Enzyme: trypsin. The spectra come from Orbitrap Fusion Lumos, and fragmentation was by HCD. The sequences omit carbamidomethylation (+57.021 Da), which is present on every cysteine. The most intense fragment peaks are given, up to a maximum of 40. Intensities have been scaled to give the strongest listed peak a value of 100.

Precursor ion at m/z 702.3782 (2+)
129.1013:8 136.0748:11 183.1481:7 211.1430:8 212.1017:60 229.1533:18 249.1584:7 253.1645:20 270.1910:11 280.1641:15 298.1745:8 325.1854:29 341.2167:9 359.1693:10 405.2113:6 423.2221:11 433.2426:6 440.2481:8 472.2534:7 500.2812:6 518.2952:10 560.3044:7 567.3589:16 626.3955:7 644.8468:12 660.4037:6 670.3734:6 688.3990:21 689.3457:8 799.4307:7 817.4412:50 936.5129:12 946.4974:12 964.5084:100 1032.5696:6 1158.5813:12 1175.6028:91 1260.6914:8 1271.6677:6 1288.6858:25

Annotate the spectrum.
229.1533 -> y2, 440.2481 -> y4, 405.2113 -> b3, 518.2952 -> b4, 688.3990 -> b6, 817.4412 -> b7, 964.5084 -> b8, 1175.6028 -> b10, 1288.6858 -> b11, 644.8468 -> b11^2+, 211.1430 -> y2-H2O, 325.1854 -> y3-H2O, 423.2221 -> y4-NH3, 500.2812 -> b4-H2O, 799.4307 -> b7-H2O, 946.4974 -> b8-H2O, 1158.5813 -> b10-NH3, 1271.6677 -> b11-NH3, 660.4037 -> a6, 936.5129 -> a8, 1260.6914 -> a11, 212.1017 -> int PN, 359.1693 -> int FPN, 472.2534 -> int FPNL

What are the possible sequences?
KFELGLEFPNLP
Estimated probability: 99%

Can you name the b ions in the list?
b3, b4, b6, b7, b8, b10 and b11.

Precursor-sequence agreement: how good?
Theory gives m/z 702.3821; the error is then -5.6 ppm.

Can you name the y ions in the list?
y2 and y4.